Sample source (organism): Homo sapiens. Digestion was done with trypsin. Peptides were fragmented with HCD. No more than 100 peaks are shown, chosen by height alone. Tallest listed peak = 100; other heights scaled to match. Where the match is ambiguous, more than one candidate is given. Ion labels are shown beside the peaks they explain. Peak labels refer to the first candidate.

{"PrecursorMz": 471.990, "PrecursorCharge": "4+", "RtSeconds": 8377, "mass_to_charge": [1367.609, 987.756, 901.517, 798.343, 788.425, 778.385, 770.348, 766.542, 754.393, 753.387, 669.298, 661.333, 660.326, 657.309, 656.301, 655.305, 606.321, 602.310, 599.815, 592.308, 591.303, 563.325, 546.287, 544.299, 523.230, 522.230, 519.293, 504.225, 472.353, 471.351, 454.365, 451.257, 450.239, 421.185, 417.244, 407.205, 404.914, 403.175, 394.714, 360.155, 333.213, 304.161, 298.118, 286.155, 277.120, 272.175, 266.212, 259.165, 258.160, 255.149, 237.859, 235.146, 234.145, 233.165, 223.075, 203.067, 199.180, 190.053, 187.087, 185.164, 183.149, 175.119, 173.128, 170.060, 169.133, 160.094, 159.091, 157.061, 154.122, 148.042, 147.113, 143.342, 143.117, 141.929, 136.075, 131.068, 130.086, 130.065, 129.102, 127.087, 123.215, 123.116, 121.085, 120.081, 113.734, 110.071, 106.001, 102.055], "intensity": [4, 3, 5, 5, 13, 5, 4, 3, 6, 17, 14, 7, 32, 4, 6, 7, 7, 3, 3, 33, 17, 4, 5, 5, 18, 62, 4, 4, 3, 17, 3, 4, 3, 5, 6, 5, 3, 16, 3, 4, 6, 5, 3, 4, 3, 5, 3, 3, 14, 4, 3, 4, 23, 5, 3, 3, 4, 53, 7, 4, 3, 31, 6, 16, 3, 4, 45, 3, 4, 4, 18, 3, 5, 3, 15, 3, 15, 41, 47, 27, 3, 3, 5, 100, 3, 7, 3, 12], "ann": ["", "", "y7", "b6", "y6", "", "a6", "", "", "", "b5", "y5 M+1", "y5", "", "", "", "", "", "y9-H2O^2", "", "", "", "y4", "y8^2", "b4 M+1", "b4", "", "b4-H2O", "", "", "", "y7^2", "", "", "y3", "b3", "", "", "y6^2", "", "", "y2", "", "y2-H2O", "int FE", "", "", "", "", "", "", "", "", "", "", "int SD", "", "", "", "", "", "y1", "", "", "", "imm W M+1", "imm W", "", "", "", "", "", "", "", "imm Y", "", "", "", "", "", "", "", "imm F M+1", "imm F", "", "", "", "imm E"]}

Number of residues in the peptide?
14 residues.

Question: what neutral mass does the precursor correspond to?
1883.931 Da; that is (m/z − 1.00728) times 4.

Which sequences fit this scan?
RYSDFEWLKNELER [0.90]

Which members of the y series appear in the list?
y1, y2, y3, y4, y5, y6, y7 and y8.

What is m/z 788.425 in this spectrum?
m/z 788.425 is y6: the last 6 residues (KNELER), charge 1+.